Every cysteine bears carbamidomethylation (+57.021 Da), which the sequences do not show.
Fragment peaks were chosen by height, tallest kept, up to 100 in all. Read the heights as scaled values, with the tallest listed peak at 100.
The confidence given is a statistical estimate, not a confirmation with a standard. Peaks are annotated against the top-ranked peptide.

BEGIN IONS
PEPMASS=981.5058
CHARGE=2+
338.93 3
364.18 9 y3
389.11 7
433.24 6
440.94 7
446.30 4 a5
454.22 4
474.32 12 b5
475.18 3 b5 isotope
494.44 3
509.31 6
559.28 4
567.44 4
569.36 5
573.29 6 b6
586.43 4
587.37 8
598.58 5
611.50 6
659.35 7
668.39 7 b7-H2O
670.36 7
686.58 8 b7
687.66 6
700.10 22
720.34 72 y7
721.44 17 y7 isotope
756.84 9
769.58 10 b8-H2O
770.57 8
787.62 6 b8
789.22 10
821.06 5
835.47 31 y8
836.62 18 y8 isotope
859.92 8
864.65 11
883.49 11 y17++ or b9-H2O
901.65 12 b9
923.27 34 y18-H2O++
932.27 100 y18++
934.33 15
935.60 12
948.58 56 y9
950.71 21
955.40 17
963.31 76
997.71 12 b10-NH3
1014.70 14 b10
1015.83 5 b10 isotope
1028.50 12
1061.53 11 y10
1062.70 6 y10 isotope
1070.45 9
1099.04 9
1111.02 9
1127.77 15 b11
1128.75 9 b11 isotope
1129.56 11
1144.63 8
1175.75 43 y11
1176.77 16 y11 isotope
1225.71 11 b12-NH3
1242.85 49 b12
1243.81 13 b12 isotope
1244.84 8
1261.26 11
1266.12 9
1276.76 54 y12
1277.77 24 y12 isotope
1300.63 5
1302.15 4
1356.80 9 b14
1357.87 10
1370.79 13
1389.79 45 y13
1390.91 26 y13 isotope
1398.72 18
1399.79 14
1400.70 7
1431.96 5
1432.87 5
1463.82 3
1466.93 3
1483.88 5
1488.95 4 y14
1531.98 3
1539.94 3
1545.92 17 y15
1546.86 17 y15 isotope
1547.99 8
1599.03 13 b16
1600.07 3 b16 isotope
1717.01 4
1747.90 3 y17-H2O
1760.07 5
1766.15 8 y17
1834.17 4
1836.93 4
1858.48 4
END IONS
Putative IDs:
* VPGYGVLTNIIN(deam)GGLECGK - 65%
* VPGYGVITNIIN(deam)GGIECGK - 35%
Measured neutral mass: 1960.997 Da

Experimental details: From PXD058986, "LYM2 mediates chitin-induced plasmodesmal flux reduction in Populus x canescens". Species sampled: Populus tremula x Populus alba. The sample: strain: INRA 717-1B4; material: leaf; extract: chitin bead affinity pull-down, SDS-PAGE gel slice in-gel tryptic digest. For digestion, trypsin was used. Source instrument: LTQ Orbitrap Velos. Low-resolution MS/MS; allow 0.5 m/z on fragment masses.